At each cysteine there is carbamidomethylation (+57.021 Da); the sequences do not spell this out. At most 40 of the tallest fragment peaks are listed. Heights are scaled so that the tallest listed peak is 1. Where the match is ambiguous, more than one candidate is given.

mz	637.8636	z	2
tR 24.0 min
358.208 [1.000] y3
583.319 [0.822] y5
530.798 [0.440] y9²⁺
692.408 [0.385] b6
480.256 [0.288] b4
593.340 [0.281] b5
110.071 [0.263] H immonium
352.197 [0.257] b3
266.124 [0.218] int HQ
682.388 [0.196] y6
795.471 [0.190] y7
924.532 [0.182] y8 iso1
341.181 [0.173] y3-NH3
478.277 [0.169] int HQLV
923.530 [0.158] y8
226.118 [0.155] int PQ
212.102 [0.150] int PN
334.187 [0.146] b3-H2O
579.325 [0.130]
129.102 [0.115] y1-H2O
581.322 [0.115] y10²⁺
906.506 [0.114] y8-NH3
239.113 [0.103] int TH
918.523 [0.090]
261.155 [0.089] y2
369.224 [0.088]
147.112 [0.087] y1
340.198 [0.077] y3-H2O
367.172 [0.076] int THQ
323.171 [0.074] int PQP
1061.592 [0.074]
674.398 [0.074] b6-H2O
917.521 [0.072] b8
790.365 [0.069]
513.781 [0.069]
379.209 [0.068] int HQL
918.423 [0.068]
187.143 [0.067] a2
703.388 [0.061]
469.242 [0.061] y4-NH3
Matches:
#1 ITHQLVPQPNK - 0.99
Molecular formula: C57H95N17O16
Monoisotopic mass: 1273.7143 Da
Precursor error: -1.3 ppm
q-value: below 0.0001
Order taken from the database: P7-Q8

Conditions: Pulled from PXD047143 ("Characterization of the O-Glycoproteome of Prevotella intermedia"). The biological material was derived from Prevotella intermedia ATCC 25611 = DSM 20706. Sample conditions: strain: ATCC 25611. Proteolysis: trypsin. Instrument used: Orbitrap Fusion Lumos.